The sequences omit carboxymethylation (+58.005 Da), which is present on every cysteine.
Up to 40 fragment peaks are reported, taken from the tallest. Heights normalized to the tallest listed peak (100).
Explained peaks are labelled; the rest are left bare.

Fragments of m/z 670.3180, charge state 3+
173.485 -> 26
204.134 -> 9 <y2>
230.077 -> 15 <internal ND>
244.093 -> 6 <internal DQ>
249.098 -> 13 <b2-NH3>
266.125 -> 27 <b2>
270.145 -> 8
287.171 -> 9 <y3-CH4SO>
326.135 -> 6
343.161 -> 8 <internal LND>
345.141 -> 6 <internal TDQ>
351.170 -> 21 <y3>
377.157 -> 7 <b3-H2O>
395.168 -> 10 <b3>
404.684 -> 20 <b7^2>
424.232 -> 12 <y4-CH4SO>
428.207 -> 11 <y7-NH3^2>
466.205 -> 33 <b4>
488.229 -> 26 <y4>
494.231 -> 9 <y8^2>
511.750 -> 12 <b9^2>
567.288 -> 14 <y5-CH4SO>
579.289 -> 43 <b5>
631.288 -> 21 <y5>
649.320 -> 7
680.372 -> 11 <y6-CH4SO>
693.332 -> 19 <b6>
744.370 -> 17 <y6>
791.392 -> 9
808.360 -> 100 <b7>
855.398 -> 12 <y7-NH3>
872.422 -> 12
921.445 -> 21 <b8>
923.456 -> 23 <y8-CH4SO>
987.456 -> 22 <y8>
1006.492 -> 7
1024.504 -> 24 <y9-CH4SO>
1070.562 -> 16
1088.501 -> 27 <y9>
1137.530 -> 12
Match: HQEALNDLTDQLE[+14.0157]HM[+15.9949]GK (90%)
Mods: methylation on E13 and oxidation on M15; Elemental formula: C83H133N25O31S; Error: +0.1 ppm; Matched intensity: 86%; Bonds covered: 13 of 16; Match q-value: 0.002; From protein: Paramyosin (MEDL_24660, A0A8S3RM96); Neutral mass: 2007.932 Da; Residues whose order the peaks leave open: H1-Q2, D10-Q11, G16-K17

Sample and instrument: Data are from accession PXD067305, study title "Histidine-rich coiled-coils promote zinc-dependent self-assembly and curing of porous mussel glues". Sample source (organism): Mytilus edulis. The enzyme used for digestion was trypsin. Instrument for these spectra: Orbitrap Fusion.